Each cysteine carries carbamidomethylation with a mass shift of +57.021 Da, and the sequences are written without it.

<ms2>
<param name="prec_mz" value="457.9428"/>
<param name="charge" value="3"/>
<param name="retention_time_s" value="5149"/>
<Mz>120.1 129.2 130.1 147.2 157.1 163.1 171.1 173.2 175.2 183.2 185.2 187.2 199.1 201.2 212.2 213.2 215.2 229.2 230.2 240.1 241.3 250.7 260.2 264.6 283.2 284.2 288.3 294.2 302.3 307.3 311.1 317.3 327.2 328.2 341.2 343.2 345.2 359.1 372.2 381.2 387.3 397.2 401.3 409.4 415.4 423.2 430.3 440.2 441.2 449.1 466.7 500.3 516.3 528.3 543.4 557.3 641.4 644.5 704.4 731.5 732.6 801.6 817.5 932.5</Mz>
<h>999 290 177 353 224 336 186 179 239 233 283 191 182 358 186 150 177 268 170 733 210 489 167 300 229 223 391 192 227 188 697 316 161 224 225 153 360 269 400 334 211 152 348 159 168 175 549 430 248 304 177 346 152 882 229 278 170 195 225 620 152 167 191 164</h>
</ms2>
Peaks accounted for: y1 +K at 147.2 | y2 +I at 260.2 | y3 +G at 317.3 | y4 +L at 430.3 | y5 +L at 543.4 | y6 +T at 644.5 | y7 +S at 731.5 | b2 +RH at 294.2 | b3 +S at 381.2 | b4(2+) +F at 264.6 | b5 +I at 641.4 | b7(2+) +ST at 415.4 | b10(2+) +LLG at 557.3 | a1 or y1-H2O at 129.2 | b4 or b9(2+) at 528.3 | imm(F) at 120.1 | y7+i at 732.6
Putative peptide: RHSFISTLLGIK
Probability: 99%
Molecular formula: C63H106N18O16 | Matched intensity: 34% | Cleavages seen: 10 of 11 | Residues the ladder does not order: R1-H2

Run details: Sample origin: Salmonella phage SPN3US. Conditions of this sample: material: cells; medium: M9CA medium with glucose. The protease here was trypsin. The spectra were recorded on Orbitrap Fusion Lumos. The fragment scans are low resolution (about ±0.5 m/z).